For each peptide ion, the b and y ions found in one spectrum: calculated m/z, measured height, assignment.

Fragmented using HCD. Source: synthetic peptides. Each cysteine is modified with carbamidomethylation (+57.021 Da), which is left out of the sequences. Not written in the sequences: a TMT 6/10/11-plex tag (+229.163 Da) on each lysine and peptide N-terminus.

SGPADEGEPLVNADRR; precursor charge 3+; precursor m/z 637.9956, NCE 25
166.114	100	y2^2
470.770	50	y8^2
628.323	75	y11^2
657.341	25	b5
972.447	25	b8
1581.759	25	b14

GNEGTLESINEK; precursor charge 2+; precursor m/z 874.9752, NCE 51
287.192	100	b1
376.276	54	y1
401.235	90	b2
505.318	16	y2
530.277	81	b3
587.299	91	b4
619.361	15	y3
688.346	81	b5
732.445	3	y4
801.430	27	b6
930.473	23	b7
1017.505	6	b8

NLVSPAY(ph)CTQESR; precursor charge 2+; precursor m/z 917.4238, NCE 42
175.119	25	y1
262.151	39	y2
344.213	100	b1
391.194	10	y3
457.297	74	b2
519.252	7	y4
556.366	43	b3
620.300	7	y5
643.398	34	b4
780.331	5	y6
811.488	14	b6
1094.397	4	y8
1191.450	12	y9
1278.482	5	y10
1490.635	3	y12

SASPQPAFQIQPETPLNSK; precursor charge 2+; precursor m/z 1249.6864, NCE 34
317.202	8	b1
376.276	16	y1
388.239	15	b2
463.308	14	y2
475.271	47	b3
572.324	4	b4
577.351	17	y3
700.383	64	b5
787.488	55	y5
868.473	17	b7
888.535	18	y6
899.999	3	y14^2
1012.554	8	y16^2
1015.541	16	b8
1017.578	4	y7
1114.631	100	y8
1143.600	25	b9
1242.689	24	y9
1256.684	21	b10
1355.773	14	y10
1384.742	33	b11
1483.832	7	y11
1630.900	4	y12
1798.990	6	y14

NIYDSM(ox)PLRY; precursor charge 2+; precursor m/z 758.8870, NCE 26
338.182	1	y2
344.213	11	b1
457.297	13	b2
548.319	5	y4
620.361	5	b3
668.350	16	b9^2
735.387	100	b4
782.387	54	y6
822.419	6	b5
897.413	3	y7
969.455	13	b6
1060.477	6	y8
1173.561	4	y9
1179.592	1	b8

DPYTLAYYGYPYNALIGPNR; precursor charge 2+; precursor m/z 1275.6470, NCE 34
175.119	5	y1
345.197	100	b1
386.215	4	y3
442.250	5	b2
443.236	18	y4
556.320	6	y5
605.313	13	b3
669.404	4	y6
706.361	18	b4
740.441	3	y7
819.445	19	b5
854.484	2	y8
890.482	24	b6
1017.548	1	y9
1053.545	15	b7
1114.600	19	y10
1216.609	7	b8
1273.630	5	b9
1277.664	4	y11
1334.685	15	y12
1436.694	7	b10
1497.749	12	y13
1660.812	9	y14
1731.849	8	y15
1844.933	3	y16
1945.981	2	y17

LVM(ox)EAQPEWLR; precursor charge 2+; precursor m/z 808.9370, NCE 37
175.119	59	y1
288.203	8	y2
343.254	100	b1
442.323	47	b2
474.282	37	y3
589.358	4	b3
603.325	1	y4
700.378	25	y5
718.401	8	b4
789.438	7	b5
828.436	7	y6
899.473	28	y7
917.496	12	b6
1028.516	13	y8
1143.592	4	b8
1175.551	1	y9
1274.620	1	y10

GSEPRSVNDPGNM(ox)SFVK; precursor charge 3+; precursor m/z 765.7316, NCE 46
287.192	11	b1
374.224	23	b2
376.276	62	y1
378.714	15	b5^2
422.230	3	b6^2
475.344	27	y2
503.266	79	b3
528.785	13	b8^2
586.299	100	b9^2
600.319	5	b4
622.413	21	y3
634.825	2	b10^2
663.336	4	b11^2
709.445	13	y4
720.357	6	b12^2
1056.564	2	b8
1171.590	12	b9

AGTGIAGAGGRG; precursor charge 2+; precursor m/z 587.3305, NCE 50
232.140	8	y2
289.162	9	y3
301.207	30	b1
346.183	12	y4
358.229	23	b2
417.220	7	y5
459.276	29	b3
474.242	13	y6
516.298	100	b4
545.279	15	y7
629.382	48	b5
658.363	7	y8
700.419	25	b6
715.385	12	y9
757.441	26	b7
873.454	11	y11

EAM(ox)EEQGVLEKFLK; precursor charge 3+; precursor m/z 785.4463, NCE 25
359.213	45	b1
376.276	80	y1
430.250	19	b2
489.360	31	y2
497.347	100	y4^2
561.868	26	y5^2
577.285	9	b3
618.410	40	y6^2
636.428	46	y3
667.944	11	y7^2
696.455	21	y8^2
706.328	23	b4
760.484	55	y9^2
825.006	48	y10^2
835.370	33	b5
859.955	53	b11^2
889.527	19	y11^2
933.490	39	b12^2
963.045	22	y12^2
990.032	82	b13^2
993.686	11	y4
998.563	49	y13^2
1020.451	11	b7
1119.519	15	b8
1122.729	11	y5
1235.813	11	y6
1361.646	28	b10

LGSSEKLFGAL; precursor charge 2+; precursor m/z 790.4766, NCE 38
132.102	3	y1
203.139	3	y2
343.254	57	b1
400.276	18	b2
407.229	2	y4
487.308	15	b3
530.824	73	b6^2
574.340	13	b4
587.366	100	b7^2
660.900	87	b8^2
689.411	97	b9^2
703.382	29	b5
724.929	70	b10^2
877.571	22	y6
1006.613	4	y7
1060.640	4	b6
1093.646	8	y8
1173.724	3	b7
1180.677	7	y9
1237.699	35	y10

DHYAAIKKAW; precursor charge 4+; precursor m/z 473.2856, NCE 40
205.097	4	y1
241.632	38	b2^2
276.134	2	y2
323.163	27	b3^2
345.197	76	b1
358.682	21	b4^2
394.200	5	b5^2
482.256	100	b2
495.829	16	y4^2
552.371	13	y5^2
587.889	31	y6^2
623.408	30	y7^2
633.392	6	y3
645.319	3	b3
704.939	5	y8^2
716.357	2	b4
787.394	2	b5

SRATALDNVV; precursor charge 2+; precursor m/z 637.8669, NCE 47
118.086	6	y1
217.155	5	y2
317.202	5	b1
358.716	14	b5^2
415.258	11	b6^2
472.772	100	b7^2
529.793	15	b8^2
544.340	2	b3
645.388	6	b4
716.425	10	b5
829.509	4	b6
944.536	26	b7
1058.579	8	b8

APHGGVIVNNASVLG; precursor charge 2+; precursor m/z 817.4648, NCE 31
189.123	6	y2
301.207	10	b1
375.224	8	y4
431.261	51	b7^2
480.795	35	b8^2
535.319	12	b3
537.817	42	b9^2
592.340	4	b4
594.838	76	b10^2
630.357	100	b11^2
649.362	4	b5
673.873	43	b12^2
723.407	7	b13^2
748.430	21	b6
779.949	4	b14^2
861.514	26	b7
960.583	21	b8
1074.626	7	b9
1188.669	3	b10
1259.706	3	b11